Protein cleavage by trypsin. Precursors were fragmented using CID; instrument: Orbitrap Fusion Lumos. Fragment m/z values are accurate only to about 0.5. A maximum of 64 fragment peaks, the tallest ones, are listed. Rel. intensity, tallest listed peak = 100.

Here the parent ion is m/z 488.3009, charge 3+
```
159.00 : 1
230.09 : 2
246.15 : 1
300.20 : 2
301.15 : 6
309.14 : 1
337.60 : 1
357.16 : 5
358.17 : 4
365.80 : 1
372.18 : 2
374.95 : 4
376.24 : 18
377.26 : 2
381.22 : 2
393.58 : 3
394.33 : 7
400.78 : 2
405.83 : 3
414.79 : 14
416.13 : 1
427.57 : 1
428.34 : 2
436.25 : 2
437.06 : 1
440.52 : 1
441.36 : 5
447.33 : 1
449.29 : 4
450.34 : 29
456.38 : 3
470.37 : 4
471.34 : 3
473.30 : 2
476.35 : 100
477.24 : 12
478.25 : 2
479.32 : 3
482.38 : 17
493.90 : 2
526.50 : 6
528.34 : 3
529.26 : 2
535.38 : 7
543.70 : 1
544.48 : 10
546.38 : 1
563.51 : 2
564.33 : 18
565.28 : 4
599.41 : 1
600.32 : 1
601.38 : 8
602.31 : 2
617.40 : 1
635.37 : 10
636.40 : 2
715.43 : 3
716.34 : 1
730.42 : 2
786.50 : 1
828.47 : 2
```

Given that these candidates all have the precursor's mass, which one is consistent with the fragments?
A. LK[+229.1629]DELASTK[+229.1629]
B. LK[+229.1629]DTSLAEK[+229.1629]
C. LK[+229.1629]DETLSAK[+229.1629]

Option A. Ion matches (b and y): 13 for A, 4 for B and 7 for C.

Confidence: 99%
Fragment annotation: 374.95 [y5(2+)] | 376.24 [y1] | 377.26 [y1+i] | 405.83 [b5-H2O(2+)] | 414.79 [b5(2+)] | 450.34 [b6(2+)] | 482.38 [prec-H2O(3+)] | 535.38 [b8-H2O(2+)] | 544.48 [b8(2+)] | 564.33 [y3] | 565.28 [y3+i] | 635.37 [y4] | 636.40 [y4+i] | 715.43 [b4] | 716.34 [b4+i]